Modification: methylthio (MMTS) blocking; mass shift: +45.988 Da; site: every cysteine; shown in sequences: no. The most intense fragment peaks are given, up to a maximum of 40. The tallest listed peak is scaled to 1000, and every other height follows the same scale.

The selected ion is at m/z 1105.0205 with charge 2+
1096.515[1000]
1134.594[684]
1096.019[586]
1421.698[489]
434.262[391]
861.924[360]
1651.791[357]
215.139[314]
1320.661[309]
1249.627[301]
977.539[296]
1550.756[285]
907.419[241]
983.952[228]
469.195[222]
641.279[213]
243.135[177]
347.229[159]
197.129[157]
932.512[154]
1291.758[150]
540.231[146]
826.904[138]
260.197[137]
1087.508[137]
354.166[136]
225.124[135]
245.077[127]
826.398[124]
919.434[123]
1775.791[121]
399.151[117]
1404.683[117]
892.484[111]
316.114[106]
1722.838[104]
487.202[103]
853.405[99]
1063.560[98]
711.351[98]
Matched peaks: 260.197 = y2 +LK; 347.229 = y3 +S; 434.262 = y4 +S; 932.512 = y8; 1063.560 = y9 +M; 1134.594 = y10 +A; 1249.627 = y11 +D; 1320.661 = y12 +A; 1421.698 = y13 +T; 711.351 = y13++; 1550.756 = y14 +E; 1651.791 = y15 +T; 826.398 = y15++; 1722.838 = y16 +A; 861.924 = y16++; 919.434 = y17++ +D; 983.952 = y18++ +E; 243.135 = b2 +EL; 487.202 = b4 +ED; 1775.791 = b16; 1404.683 = y13-NH3; 853.405 = y16-NH3++; 225.124 = b2-H2O; 354.166 = b3-H2O; 469.195 = b4-H2O; 540.231 = b5-H2O; 641.279 = b6-H2O; 215.139 = a2; 1096.019 = prec-H2O++; 1096.515 = prec-NH3++; 245.077 = int(ED); 316.114 = int(EDA); 826.904 = y15++ M+1
Top candidate: ELEDATETADAMNREVSSLK (secure, 99%)
Molecular formula: C89H149N25O38S
Precursor error: +2.2 ppm
Explained intensity: 87%
Bonds covered: 14 of 19
Protein: Myosin-9 (Myh9, Q8VDD5)
Protein positions: 1899-1918
Species: Mus musculus
Neutral mass: 2208.026 Da
Stretches of unproven order: E1-L2, N13-V16, L19-K20

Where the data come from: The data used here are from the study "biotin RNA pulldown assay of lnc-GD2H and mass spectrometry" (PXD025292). Sample species: Mus musculus. Biotinylated lnc-GD2H RNA pulldown from C2C12 protein extract with streptavidin magnetic beads; SDS-PAGE, Coomassie-stained differential band excised, in-gel digestion; LC-MS/MS on Q Exactive; UniProt search. Sample conditions: strain: C2C12; material: myoblast cell protein extract; treatment: biotinylated lnc-GD2H RNA pulldown; extract: streptavidin RNA pulldown, excised gel band. Protein cleavage by trypsin. Instrument for these spectra: Q Exactive.